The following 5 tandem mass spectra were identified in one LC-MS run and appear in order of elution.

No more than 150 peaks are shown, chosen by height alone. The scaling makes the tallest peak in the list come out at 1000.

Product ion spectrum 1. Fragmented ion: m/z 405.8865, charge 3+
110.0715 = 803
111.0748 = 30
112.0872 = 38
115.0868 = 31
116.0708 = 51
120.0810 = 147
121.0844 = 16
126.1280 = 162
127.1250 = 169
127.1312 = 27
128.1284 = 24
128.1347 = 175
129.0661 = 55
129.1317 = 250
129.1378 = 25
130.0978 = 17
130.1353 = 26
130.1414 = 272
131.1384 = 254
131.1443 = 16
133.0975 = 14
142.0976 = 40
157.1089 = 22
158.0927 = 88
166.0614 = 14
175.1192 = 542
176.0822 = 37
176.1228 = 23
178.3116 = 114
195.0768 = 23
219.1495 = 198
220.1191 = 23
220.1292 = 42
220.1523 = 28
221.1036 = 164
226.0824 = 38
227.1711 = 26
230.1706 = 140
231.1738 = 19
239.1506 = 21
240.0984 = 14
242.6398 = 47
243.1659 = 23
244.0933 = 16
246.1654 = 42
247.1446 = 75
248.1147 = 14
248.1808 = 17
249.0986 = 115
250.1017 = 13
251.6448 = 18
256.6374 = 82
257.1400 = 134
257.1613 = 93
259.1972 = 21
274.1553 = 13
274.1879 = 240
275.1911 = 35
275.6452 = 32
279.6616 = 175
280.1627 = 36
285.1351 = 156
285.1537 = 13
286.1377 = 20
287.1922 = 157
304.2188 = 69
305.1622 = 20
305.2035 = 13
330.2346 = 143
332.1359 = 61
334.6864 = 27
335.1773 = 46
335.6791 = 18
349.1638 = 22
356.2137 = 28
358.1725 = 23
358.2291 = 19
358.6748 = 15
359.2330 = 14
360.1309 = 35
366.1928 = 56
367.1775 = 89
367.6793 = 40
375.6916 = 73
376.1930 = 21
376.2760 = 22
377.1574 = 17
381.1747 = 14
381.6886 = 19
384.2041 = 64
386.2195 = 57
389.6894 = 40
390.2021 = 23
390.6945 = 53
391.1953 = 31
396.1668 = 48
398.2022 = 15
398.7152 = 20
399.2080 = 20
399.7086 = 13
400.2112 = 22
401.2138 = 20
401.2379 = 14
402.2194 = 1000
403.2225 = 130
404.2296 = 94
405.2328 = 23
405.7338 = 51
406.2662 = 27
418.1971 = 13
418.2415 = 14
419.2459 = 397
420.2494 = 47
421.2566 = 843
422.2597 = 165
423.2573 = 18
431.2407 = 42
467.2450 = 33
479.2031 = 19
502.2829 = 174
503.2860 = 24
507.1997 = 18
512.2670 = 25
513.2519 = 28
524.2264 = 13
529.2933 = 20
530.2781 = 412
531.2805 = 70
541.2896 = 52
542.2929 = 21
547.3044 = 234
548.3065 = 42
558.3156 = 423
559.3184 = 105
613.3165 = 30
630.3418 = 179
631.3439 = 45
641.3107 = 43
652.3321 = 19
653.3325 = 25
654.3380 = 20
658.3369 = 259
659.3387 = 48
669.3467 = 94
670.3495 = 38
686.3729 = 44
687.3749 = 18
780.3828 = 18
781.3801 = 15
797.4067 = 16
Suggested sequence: [TMT6plex]-GDQQHFVR
Match confidence: 0.99
Alternative assignments: nothing close
PTMs: a TMT 6/10/11-plex tag on the N-terminus | Calculated mass: 1214.6359 Da | Order taken from the database: none
Annotated peaks: {"110.0715": "immonium H", "111.0748": "immonium H isotope", "112.0872": "immonium R-NH3", "120.0810": "immonium F", "121.0844": "immonium F isotope", "126.1280": "reporter ion", "127.1250": "reporter ion", "127.1312": "reporter ion", "128.1284": "reporter ion", "128.1347": "reporter ion", "129.1317": "reporter ion", "129.1378": "reporter ion", "130.1353": "reporter ion", "130.1414": "reporter ion", "131.1384": "reporter ion", "131.1443": "reporter ion", "157.1089": "y1-H2O", "158.0927": "y1-NH3", "175.1192": "y1", "176.1228": "y1 isotope", "219.1495": "internal FV-CO", "220.1523": "internal FV-CO isotope", "230.1706": "whole tag", "231.1738": "whole tag isotope", "244.0933": "internal DQ", "247.1446": "internal FV", "257.1400": "internal HF-CO", "257.1613": "y2-NH3", "259.1972": "a1", "274.1879": "y2", "275.1911": "y2 isotope", "279.6616": "y4++", "280.1627": "y4++ isotope", "285.1351": "internal HF", "286.1377": "internal HF isotope", "287.1922": "b1", "335.1773": "y5-NH3++", "335.6791": "y5-NH3++ isotope", "384.2041": "internal HFV", "389.6894": "b5-NH3++", "398.2022": "b5++", "399.2080": "y6-NH3++", "399.7086": "y6-NH3++ isotope", "400.2112": "prec-NH3+++", "402.2194": "b2", "403.2225": "b2 isotope", "421.2566": "y3", "422.2597": "y3 isotope", "502.2829": "a3", "503.2860": "a3 isotope", "512.2670": "b3-H2O", "513.2519": "b3-NH3", "530.2781": "b3", "531.2805": "b3 isotope", "541.2896": "y4-NH3", "542.2929": "y4-NH3 isotope", "558.3156": "y4", "559.3184": "y4 isotope", "630.3418": "a4", "631.3439": "a4 isotope", "641.3107": "b4-NH3", "658.3369": "b4", "659.3387": "b4 isotope", "669.3467": "y5-NH3", "670.3495": "y5-NH3 isotope", "686.3729": "y5", "687.3749": "y5 isotope", "797.4067": "y6-NH3"}

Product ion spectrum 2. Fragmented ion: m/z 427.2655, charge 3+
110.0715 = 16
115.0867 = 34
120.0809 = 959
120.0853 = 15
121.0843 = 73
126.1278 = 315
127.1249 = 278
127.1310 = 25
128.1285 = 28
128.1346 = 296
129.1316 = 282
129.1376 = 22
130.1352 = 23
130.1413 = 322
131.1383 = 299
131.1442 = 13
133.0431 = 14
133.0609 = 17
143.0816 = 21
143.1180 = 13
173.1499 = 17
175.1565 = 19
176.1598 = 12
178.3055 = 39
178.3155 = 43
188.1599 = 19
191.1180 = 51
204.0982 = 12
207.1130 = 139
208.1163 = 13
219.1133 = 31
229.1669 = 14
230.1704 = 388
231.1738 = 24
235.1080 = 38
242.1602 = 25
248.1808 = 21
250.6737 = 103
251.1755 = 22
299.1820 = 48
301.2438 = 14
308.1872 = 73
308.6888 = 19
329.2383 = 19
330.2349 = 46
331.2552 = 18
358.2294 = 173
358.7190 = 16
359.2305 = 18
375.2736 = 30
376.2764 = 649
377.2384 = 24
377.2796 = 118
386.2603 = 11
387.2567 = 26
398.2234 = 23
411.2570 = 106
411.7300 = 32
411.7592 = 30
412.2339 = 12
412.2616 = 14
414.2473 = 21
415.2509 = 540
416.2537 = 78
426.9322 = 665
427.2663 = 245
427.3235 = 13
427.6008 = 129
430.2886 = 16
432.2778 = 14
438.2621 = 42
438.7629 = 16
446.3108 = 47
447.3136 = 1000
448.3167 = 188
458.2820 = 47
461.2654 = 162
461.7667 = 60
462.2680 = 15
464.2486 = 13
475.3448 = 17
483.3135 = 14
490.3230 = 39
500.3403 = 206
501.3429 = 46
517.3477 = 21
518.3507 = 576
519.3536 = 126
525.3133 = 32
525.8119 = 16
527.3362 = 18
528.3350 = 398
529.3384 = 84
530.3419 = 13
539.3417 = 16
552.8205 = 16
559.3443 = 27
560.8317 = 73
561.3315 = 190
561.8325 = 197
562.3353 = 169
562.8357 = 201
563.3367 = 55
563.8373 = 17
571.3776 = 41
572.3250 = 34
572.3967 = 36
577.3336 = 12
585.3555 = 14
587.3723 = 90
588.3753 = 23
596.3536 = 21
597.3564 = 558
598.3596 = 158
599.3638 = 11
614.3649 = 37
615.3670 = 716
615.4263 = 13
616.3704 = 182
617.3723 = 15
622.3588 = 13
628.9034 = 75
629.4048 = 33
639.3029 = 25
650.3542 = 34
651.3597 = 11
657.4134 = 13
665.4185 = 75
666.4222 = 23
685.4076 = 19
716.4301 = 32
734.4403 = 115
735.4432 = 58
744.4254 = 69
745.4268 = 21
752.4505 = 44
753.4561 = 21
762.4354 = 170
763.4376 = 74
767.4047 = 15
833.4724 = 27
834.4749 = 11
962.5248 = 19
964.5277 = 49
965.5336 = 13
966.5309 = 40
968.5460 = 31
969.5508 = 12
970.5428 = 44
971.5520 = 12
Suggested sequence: [TMT6plex]-QGISFAAK[TMT6plex]
Match confidence: 0.99
Alternative assignments: nothing close
PTMs: a TMT 6/10/11-plex tag on the N-terminus and a TMT 6/10/11-plex tag on K8 | Calculated mass: 1278.7702 Da | Order taken from the database: none
Annotated peaks: {"115.0867": "internal AA-CO", "120.0809": "immonium F", "121.0843": "immonium F isotope", "126.1278": "reporter ion", "127.1249": "reporter ion", "127.1310": "reporter ion", "128.1285": "reporter ion", "128.1346": "reporter ion", "129.1316": "reporter ion", "129.1376": "reporter ion", "130.1352": "reporter ion", "130.1413": "reporter ion", "131.1383": "reporter ion", "131.1442": "reporter ion", "143.0816": "internal AA", "191.1180": "internal FA-CO", "207.1130": "internal SF-CO", "208.1163": "internal SF-CO isotope", "219.1133": "internal FA", "230.1704": "whole tag", "231.1738": "whole tag isotope", "235.1080": "internal SF", "330.2349": "a1", "358.2294": "b1", "359.2305": "b1 isotope", "376.2764": "y1", "377.2796": "y1 isotope", "387.2567": "a2", "398.2234": "b2-NH3", "415.2509": "b2", "416.2537": "b2 isotope", "427.2663": "prec+++", "427.6008": "prec+++ isotope", "430.2886": "y2-NH3", "447.3136": "y2", "448.3167": "y2 isotope", "500.3403": "a3", "501.3429": "a3 isotope", "518.3507": "y3", "519.3536": "y3 isotope", "528.3350": "b3", "529.3384": "b3 isotope", "530.3419": "b3 2nd isotope", "587.3723": "a4", "588.3753": "a4 isotope", "597.3564": "b4-H2O", "598.3596": "b4-H2O isotope", "599.3638": "b4-H2O 2nd isotope", "615.3670": "b4", "616.3704": "b4 isotope", "617.3723": "b4 2nd isotope", "665.4185": "y4", "666.4222": "y4 isotope", "734.4403": "y5-H2O", "735.4432": "y5-H2O isotope", "744.4254": "b5-H2O", "745.4268": "b5-H2O isotope", "752.4505": "y5", "753.4561": "y5 isotope", "762.4354": "b5", "763.4376": "b5 isotope", "833.4724": "b6", "834.4749": "b6 isotope"}

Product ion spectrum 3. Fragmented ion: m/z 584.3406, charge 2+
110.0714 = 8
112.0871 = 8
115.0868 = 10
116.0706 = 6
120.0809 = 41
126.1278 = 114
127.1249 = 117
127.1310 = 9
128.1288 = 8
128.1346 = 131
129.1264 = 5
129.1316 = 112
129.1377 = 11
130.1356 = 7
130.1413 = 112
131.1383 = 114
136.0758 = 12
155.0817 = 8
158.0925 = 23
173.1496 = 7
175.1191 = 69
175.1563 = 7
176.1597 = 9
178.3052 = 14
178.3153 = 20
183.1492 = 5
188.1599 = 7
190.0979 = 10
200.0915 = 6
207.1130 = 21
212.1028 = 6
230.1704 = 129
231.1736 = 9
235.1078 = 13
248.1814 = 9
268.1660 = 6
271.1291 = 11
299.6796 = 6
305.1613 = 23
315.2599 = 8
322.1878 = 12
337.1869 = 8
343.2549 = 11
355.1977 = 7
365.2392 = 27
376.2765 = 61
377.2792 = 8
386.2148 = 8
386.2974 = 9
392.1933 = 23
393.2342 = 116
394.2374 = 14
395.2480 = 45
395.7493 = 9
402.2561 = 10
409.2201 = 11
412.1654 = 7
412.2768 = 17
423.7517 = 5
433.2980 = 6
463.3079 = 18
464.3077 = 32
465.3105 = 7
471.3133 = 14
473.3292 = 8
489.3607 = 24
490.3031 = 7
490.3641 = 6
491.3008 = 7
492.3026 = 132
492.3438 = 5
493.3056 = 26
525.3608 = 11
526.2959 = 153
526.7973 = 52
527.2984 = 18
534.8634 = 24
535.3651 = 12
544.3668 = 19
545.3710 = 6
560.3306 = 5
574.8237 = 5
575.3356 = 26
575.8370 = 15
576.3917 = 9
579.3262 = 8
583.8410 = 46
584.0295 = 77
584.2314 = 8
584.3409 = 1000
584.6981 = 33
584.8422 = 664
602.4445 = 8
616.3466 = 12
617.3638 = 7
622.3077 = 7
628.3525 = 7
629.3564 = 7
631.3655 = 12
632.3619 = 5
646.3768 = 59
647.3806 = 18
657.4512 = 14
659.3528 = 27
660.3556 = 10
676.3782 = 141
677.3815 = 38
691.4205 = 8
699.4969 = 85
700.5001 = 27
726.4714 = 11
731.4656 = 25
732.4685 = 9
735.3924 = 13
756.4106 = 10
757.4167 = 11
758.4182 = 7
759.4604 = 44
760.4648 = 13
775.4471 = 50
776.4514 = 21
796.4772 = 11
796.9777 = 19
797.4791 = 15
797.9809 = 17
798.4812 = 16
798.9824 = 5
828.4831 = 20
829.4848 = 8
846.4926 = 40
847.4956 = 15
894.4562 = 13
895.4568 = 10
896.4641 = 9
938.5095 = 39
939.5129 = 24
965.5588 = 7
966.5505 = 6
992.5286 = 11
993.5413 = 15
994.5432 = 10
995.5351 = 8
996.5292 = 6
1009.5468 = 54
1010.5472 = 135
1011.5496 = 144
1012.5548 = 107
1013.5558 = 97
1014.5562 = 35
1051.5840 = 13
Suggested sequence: [TMT6plex]-YVPGISFR
Match confidence: 0.99
Alternative assignments: nothing close
PTMs: a TMT 6/10/11-plex tag on the N-terminus | Calculated mass: 1166.6651 Da | Order taken from the database: none
Annotated peaks: {"112.0871": "immonium R-NH3", "120.0809": "immonium F", "126.1278": "reporter ion", "127.1249": "reporter ion", "127.1310": "reporter ion", "128.1288": "reporter ion", "128.1346": "reporter ion", "129.1264": "reporter ion", "129.1316": "reporter ion", "129.1377": "reporter ion", "130.1356": "reporter ion", "130.1413": "reporter ion", "131.1383": "reporter ion", "136.0758": "immonium Y", "158.0925": "y1-NH3", "175.1191": "y1", "230.1704": "whole tag", "231.1736": "whole tag isotope", "268.1660": "internal PGI", "305.1613": "y2-NH3", "322.1878": "y2", "355.1977": "internal PGIS", "365.2392": "a1", "392.1933": "y3-NH3", "393.2342": "b1", "394.2374": "b1 isotope", "409.2201": "y3", "464.3077": "a2", "465.3105": "a2 isotope", "492.3026": "b2", "493.3056": "b2 isotope", "575.3356": "prec-H2O++", "575.8370": "prec-H2O++ isotope", "579.3262": "y5", "584.3409": "prec++", "584.8422": "prec++ isotope", "646.3768": "b4", "647.3806": "b4 isotope", "659.3528": "y6-NH3", "660.3556": "y6-NH3 isotope", "676.3782": "y6", "677.3815": "y6 isotope", "731.4656": "a5", "732.4685": "a5 isotope", "759.4604": "b5", "760.4648": "b5 isotope", "775.4471": "y7", "776.4514": "y7 isotope", "828.4831": "b6-H2O", "829.4848": "b6-H2O isotope", "846.4926": "b6", "847.4956": "b6 isotope"}

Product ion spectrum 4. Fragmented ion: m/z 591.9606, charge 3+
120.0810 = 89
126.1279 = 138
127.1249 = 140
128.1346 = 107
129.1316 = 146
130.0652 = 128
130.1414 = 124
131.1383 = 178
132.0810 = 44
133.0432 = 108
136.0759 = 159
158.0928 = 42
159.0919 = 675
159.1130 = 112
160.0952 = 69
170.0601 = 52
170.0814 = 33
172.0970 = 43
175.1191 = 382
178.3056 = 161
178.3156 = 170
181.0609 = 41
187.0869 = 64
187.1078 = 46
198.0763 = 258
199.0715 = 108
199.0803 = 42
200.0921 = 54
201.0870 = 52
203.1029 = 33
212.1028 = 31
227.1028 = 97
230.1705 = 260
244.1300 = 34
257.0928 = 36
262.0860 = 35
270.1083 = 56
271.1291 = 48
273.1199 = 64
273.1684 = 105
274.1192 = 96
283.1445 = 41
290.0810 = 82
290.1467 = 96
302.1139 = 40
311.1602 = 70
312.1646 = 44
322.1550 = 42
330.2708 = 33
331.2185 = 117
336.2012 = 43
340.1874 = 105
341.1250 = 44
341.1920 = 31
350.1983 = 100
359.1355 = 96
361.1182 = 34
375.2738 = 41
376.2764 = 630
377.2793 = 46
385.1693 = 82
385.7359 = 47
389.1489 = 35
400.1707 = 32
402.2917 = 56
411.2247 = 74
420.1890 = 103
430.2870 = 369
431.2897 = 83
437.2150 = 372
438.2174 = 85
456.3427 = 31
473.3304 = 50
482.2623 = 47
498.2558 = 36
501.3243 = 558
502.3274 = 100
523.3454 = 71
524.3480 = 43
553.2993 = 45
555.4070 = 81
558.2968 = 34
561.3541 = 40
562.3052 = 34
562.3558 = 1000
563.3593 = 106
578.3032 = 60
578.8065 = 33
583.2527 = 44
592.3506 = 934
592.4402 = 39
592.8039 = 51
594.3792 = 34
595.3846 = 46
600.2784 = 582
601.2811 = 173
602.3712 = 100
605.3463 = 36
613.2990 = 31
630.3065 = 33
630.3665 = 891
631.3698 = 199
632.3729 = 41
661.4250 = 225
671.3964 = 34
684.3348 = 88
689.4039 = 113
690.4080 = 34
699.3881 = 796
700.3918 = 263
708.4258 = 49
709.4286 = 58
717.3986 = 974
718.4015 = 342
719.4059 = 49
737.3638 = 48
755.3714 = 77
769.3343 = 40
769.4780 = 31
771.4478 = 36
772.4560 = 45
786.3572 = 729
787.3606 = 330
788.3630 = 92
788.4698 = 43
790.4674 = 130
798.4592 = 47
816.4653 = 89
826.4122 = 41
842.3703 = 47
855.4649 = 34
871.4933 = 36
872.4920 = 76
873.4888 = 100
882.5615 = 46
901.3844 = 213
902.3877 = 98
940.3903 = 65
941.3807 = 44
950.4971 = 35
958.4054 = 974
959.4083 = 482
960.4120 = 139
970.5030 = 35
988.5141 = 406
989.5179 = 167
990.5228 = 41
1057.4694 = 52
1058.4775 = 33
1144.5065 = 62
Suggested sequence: [TMT6plex]-TVAESVGDWYFDR
Match confidence: 0.99
Alternative assignments: nothing close
PTMs: a TMT 6/10/11-plex tag on the N-terminus | Calculated mass: 1772.8573 Da | Order taken from the database: none
Annotated peaks: {"120.0810": "immonium F", "126.1279": "reporter ion", "127.1249": "reporter ion", "128.1346": "reporter ion", "129.1316": "reporter ion", "130.1414": "reporter ion", "131.1383": "reporter ion", "136.0759": "immonium Y", "158.0928": "y1-NH3", "159.0919": "immonium W", "159.1130": "internal SV-CO", "160.0952": "immonium W isotope", "175.1191": "y1", "187.1078": "internal SV", "201.0870": "internal AE", "230.1705": "whole tag", "244.1300": "internal SVG", "273.1199": "y2-NH3", "274.1192": "internal DW-CO", "290.1467": "y2", "302.1139": "internal DW", "331.2185": "b1", "359.1355": "internal GDW", "385.1693": "y5-NH3++", "402.2917": "a2", "420.1890": "y3-NH3", "430.2870": "b2", "431.2897": "b2 isotope", "437.2150": "y3", "438.2174": "y3 isotope", "473.3304": "a3", "501.3243": "b3", "502.3274": "b3 isotope", "583.2527": "y4-NH3", "600.2784": "y4", "601.2811": "y4 isotope", "602.3712": "a4", "630.3665": "b4", "631.3698": "b4 isotope", "632.3729": "b4 2nd isotope", "689.4039": "a5", "690.4080": "a5 isotope", "699.3881": "b5-H2O", "700.3918": "b5-H2O isotope", "717.3986": "b5", "718.4015": "b5 isotope", "719.4059": "b5 2nd isotope", "769.3343": "y5-NH3", "786.3572": "y5", "787.3606": "y5 isotope", "788.3630": "y5 2nd isotope", "788.4698": "a6", "798.4592": "b6-H2O", "816.4653": "b6", "873.4888": "b7", "901.3844": "y6", "902.3877": "y6 isotope", "940.3903": "y7-H2O", "941.3807": "y7-NH3", "958.4054": "y7", "959.4083": "y7 isotope", "960.4120": "y7 2nd isotope", "970.5030": "b8-H2O", "988.5141": "b8", "989.5179": "b8 isotope", "990.5228": "b8 2nd isotope", "1057.4694": "y8", "1058.4775": "y8 isotope", "1144.5065": "y9"}

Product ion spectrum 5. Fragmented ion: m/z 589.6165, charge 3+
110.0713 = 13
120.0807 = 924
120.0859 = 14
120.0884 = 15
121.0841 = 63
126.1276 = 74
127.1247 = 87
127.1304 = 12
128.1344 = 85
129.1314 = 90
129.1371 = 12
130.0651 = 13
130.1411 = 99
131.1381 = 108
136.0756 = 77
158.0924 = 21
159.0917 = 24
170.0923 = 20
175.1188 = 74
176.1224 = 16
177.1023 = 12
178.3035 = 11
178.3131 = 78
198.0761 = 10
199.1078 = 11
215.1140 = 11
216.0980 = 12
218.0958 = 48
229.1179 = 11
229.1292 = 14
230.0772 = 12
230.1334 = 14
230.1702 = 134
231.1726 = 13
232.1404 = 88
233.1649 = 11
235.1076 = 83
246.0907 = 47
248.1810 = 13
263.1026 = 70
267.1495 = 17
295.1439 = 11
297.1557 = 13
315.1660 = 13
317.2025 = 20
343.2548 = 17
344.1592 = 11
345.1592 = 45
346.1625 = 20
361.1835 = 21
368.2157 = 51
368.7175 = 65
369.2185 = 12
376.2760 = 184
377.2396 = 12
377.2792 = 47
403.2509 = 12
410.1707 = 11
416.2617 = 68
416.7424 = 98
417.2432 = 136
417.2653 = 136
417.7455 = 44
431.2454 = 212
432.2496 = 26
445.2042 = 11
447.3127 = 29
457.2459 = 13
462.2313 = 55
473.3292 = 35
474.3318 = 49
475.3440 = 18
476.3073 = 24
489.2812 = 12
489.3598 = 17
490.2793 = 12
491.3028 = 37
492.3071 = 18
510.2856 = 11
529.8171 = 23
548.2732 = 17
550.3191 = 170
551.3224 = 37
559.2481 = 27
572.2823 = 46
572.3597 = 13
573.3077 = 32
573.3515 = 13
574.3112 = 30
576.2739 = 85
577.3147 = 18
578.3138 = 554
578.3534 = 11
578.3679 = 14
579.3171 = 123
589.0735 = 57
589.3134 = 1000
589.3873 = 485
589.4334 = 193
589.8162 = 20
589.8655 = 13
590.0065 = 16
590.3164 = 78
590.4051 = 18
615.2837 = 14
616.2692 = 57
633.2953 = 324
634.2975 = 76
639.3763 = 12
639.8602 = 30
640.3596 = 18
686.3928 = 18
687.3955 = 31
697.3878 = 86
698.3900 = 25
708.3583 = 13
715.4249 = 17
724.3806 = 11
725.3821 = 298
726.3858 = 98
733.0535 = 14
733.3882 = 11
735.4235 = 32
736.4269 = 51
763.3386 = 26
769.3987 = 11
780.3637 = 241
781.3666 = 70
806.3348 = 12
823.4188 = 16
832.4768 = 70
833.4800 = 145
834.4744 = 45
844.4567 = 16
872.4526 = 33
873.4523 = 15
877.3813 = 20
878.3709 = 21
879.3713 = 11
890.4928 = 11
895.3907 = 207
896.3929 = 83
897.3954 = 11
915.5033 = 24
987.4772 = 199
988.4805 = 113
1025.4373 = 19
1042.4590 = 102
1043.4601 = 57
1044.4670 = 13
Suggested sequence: [TMT6plex]-SNFFFDFGNTEGR
Match confidence: 0.99
Alternative assignments: nothing close
PTMs: a TMT 6/10/11-plex tag on the N-terminus | Calculated mass: 1765.8263 Da | Order taken from the database: none
Annotated peaks: {"120.0807": "immonium F", "121.0841": "immonium F isotope", "126.1276": "reporter ion", "127.1247": "reporter ion", "127.1304": "reporter ion", "128.1344": "reporter ion", "129.1314": "reporter ion", "129.1371": "reporter ion", "130.1411": "reporter ion", "131.1381": "reporter ion", "158.0924": "y1-NH3", "175.1188": "y1", "176.1224": "y1 isotope", "215.1140": "y2-NH3", "216.0980": "internal NT", "230.1702": "whole tag", "231.1726": "whole tag isotope", "232.1404": "y2", "235.1076": "internal FD-CO", "263.1026": "internal FD", "267.1495": "internal FF-CO", "295.1439": "internal FF", "317.2025": "b1", "344.1592": "y3-NH3", "361.1835": "y3", "403.2509": "a2", "410.1707": "internal FFD", "431.2454": "b2", "432.2496": "b2 isotope", "445.2042": "y4-NH3", "462.2313": "y4", "550.3191": "a3", "551.3224": "a3 isotope", "559.2481": "y5-NH3", "576.2739": "y5", "578.3138": "b3", "579.3171": "b3 isotope", "615.2837": "y6-H2O", "616.2692": "y6-NH3", "633.2953": "y6", "634.2975": "y6 isotope", "697.3878": "a4", "698.3900": "a4 isotope", "708.3583": "b4-NH3", "725.3821": "b4", "726.3858": "b4 isotope", "763.3386": "y7-NH3", "780.3637": "y7", "781.3666": "y7 isotope", "844.4567": "a5", "872.4526": "b5", "873.4523": "b5 isotope", "877.3813": "y8-H2O", "878.3709": "y8-NH3", "879.3713": "y8-NH3 isotope", "895.3907": "y8", "896.3929": "y8 isotope", "897.3954": "y8 2nd isotope", "987.4772": "b6", "988.4805": "b6 isotope", "1025.4373": "y9-NH3", "1042.4590": "y9", "1043.4601": "y9 isotope", "1044.4670": "y9 2nd isotope"}

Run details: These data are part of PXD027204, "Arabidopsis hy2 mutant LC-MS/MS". The specimen is from Arabidopsis thaliana. Sample details: strain: Col-4; material: seedlings; genotype: wild type; medium: half-strength Murashige and Skoog, 1% sucrose, agar; fraction: 5. The protease here was trypsin. Instrument used: Orbitrap Fusion Lumos. Fragmentation used: HCD.